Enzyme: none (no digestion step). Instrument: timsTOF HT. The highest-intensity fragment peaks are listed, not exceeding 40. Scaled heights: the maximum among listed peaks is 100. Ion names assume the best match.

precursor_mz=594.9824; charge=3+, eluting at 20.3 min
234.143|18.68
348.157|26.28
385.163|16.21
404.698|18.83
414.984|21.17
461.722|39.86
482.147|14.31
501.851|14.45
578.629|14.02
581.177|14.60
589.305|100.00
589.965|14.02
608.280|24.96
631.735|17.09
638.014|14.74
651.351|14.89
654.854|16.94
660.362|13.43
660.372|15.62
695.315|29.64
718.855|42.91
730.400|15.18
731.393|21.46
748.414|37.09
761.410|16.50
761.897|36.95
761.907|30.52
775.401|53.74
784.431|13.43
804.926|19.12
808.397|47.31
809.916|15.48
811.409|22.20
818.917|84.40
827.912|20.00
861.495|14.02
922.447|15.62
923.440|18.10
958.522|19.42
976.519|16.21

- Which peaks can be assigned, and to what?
  234.143 is y2, 748.414 is y6, 861.495 is y7, 660.362 is y12^2, 608.280 is b6, 695.315 is b7, 348.157 is b7^2, 808.397 is b8, 404.698 is b8^2, 922.447 is b9, 461.722 is b9^2, 718.855 is b13^2, 775.401 is b14^2, 818.917 is b15^2, 730.400 is y6-18, 731.393 is y6-17, 958.522 is y8-17, 651.351 is y12-18^2, 809.916 is b15-18^2, 589.305 is p-17^3

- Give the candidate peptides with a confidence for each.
  1) SGYRGSSLNIMRNLSK	99%

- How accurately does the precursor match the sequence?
  The calculated m/z equals 594.9808; accordingly, the error equals +2.6 ppm.

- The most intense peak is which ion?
  The signal at m/z 589.305 is annotated p-17^3: the whole peptide after loss of ammonia.

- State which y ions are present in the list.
  y2, y6, y7 and y12.